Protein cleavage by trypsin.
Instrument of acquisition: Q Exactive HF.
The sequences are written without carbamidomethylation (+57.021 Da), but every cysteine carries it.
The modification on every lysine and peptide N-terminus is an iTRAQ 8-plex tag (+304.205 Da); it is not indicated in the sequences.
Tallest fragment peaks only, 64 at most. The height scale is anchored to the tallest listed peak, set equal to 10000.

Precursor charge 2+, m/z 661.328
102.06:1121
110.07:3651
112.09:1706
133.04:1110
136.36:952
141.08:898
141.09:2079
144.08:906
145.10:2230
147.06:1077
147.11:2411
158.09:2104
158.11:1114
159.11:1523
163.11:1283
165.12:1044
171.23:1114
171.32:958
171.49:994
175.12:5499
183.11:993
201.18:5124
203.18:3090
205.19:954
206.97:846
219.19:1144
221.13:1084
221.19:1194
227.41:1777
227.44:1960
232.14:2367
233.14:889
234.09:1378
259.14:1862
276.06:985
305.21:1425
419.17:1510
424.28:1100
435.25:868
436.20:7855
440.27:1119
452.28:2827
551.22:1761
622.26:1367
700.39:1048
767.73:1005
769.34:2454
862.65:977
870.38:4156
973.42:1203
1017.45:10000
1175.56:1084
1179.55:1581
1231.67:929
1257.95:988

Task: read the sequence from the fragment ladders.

The uncharged mass of the precursor at m/z 661.328 (2+) is 1320.641 Da.

Here is the y series, read from the C-terminus and starting from water plus a proton (19.018):
y1 175.12: +156.10 = R
y3 436.20: +261.08 = a gap that fits C(+57.02) + T, or M(+15.99) + N (order open)
y4 551.22: +115.02 = D
y5 622.26: +71.04 = A
y6 769.34: +147.08 = F
y7 870.38: +101.04 = T
From the last y ion to the intact peptide (MH+): 451.27 = F with the terminal +304.21

The b series is read from the N-terminus and starts from a proton (1.007):
b1 452.28: +451.27 = F with the terminal +304.21
b3 700.39: +248.11 = a gap that fits F + T (order open)

The steps fix FTFAD[gap 261.08]R, where a mass stands for residues that they leave open.

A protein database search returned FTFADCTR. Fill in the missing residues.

Gap 261.08 -> C[Carbamidomethyl]T (261.078)
Calculated mass 1320.644 Da; observed 1320.641 Da.

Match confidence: 0.99
Peak annotations: [(112.09, "R-NH3 immonium"), (133.04, "C(cam) immonium"), (158.09, "y1-NH3"), (175.12, "y1"), (259.14, "y2-NH3"), (419.17, "y3-NH3"), (424.28, "a1"), (436.20, "y3"), (452.28, "b1"), (551.22, "y4"), (622.26, "y5"), (700.39, "b3"), (769.34, "y6"), (870.38, "y7")]